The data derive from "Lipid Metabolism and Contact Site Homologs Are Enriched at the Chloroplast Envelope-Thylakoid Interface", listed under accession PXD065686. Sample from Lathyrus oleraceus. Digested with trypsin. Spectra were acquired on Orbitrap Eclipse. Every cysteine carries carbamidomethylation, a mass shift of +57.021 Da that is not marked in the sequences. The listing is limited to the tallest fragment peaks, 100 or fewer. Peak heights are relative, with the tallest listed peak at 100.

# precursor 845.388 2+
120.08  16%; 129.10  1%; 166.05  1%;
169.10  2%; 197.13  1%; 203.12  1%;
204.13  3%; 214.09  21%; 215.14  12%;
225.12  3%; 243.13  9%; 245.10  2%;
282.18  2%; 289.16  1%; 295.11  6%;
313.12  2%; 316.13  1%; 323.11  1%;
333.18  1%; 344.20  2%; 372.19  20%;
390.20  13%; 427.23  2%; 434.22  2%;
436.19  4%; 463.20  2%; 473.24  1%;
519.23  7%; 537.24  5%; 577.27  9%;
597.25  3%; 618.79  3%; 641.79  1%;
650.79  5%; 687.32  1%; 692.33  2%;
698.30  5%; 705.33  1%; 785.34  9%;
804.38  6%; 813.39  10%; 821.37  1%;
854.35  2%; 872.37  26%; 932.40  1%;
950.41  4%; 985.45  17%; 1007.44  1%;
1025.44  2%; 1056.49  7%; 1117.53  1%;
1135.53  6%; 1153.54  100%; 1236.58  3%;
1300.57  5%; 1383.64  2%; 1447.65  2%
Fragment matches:
ion	m/z
y2 +GK	204.13
y3 +E	333.18
y4 +T	434.22
y5 +M[Dioxidation]	597.25
y6 +T	698.30
y7 +S	785.34
y8 +S	872.37
y9 +L	985.45
y10 +A	1056.49
y11 +P	1153.54
y11(2+)	577.27
y12 +M[Oxidation]	1300.57
y12(2+)	650.79
y13 +F	1447.65
b2 +EI	243.13
b3 +F	390.20
b4 +M[Oxidation]	537.24
b6 +PA	705.33
y1-18	129.10
y11-18	1135.53
y12-64	1236.58
y12-64(2+)	618.79
y12-18(2+)	641.79
b2-18	225.12
b3-18	372.19
b4-64	473.24
b4-18	519.23
b6-18	687.32
a2	215.14
p-64(2+)	813.39
int. PA	169.10
int. M[Oxidation]P	245.10
int. PAL	282.18
int. FM[Oxidation]	295.11
int. M[Oxidation]PA	316.13
int. FM[Oxidation]PA	463.20
immonium F	120.08
Hits:
1. EIFM[Oxidation]PALSSTM[Dioxidation]TEGK (very likely, 90%)
Chemical formula: C71H116N16O27S2
Explained intensity: 84%
Bonds covered: 12 of 14
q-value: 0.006
Order not fixed by the main ion series: E1-I2, G14-K15